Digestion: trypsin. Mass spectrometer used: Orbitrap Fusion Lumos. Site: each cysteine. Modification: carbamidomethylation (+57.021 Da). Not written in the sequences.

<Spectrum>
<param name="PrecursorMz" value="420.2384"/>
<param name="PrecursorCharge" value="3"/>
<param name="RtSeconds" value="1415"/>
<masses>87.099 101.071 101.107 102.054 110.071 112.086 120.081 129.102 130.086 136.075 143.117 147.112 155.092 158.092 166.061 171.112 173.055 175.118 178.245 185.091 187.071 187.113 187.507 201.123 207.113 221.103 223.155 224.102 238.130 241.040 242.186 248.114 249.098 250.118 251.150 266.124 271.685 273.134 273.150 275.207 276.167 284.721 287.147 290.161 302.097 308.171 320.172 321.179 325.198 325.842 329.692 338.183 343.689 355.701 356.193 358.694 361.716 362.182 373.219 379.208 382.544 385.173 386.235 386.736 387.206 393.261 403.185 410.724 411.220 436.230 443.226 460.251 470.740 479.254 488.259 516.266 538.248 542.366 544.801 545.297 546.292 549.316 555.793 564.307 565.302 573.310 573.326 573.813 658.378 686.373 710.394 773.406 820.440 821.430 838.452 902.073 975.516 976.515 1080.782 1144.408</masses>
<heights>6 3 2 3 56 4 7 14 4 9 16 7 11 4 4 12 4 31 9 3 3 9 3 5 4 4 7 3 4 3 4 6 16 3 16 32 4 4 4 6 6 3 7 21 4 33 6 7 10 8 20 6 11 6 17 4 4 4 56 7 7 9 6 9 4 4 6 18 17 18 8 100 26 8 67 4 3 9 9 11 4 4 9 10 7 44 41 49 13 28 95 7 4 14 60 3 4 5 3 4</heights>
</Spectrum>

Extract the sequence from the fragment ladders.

The precursor at m/z 420.2384 with charge 3+ has a neutral mass of 1257.693 Da.

Series: y; read from: C-terminus; start: water plus a proton (19.018):
y1 175.118: +156.100 = R
y2 276.167: +101.049 = T
y3 373.219: +97.052 = P
y4 460.251: +87.032 = S
y6 710.394: +250.143 = perhaps H + L/I (order unknown)
y7 838.452: +128.058 = Q
y8 975.516: +137.064 = H
MH+ minus the last y ion: 283.18 = a gap, not read here

b fragments, read from the N-terminus, starting with one proton (1.007):
b2 171.112: +170.105 = perhaps A + V, or G + L/I (order unknown)
b ion 549.316: +378.204 = a gap, not read here
b ion 686.373: +137.057 = H

From b 171.112, y 975.516 and the neutral mass: 113.08 = L/I
From b 686.373, y 460.251 and the neutral mass: 113.08 = L/I

The steps fix [gap 170.105]LHQHLSPTR, where a mass stands for residues that they leave open. L stands for leucine or isoleucine, which have the same mass.

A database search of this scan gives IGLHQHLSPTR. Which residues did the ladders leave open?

170.105 Da is IG, whose residues add up to 170.106.
The whole peptide comes to 1257.694 Da, against 1257.693 measured.

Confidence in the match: 0.99
Ions assigned:
ion	m/z
y1	175.118
y2	276.167
y3	373.219
y3(2+)	187.113
y4	460.251
y6	710.394
y6(2+)	355.701
y7	838.452
y8	975.516
y8(2+)	488.259
y8(3+)	325.842
y9(2+)	544.801
y10(2+)	573.310
y10(3+)	382.544
b2	171.112
b5	549.316
b6	686.373
b6(2+)	343.689
y1-17	158.092
y3-17	356.193
y4-17	443.226
y7-18	820.440
y7-17	821.430
y7-18(2+)	410.724
y7-17(2+)	411.220
y8-18(2+)	479.254
y10-18(2+)	564.307
a2	143.117
a6	658.378
internal-SP	185.091
internal-LS	201.123
internal-LH-28	223.155
internal-HQ-28	238.130
internal-LH	251.150
internal-HQ	266.124
internal-GLH	308.171
internal-HLS-18	320.172
internal-HLS	338.183
internal-LHQ	379.208
internal-HQH	403.185
internal-GLHQ	436.230
internal-LHQH	516.266
immonium Q	101.071
immonium H	110.071
immonium R-17	112.086
y10(2+) iso1	573.813
y8 iso1	976.515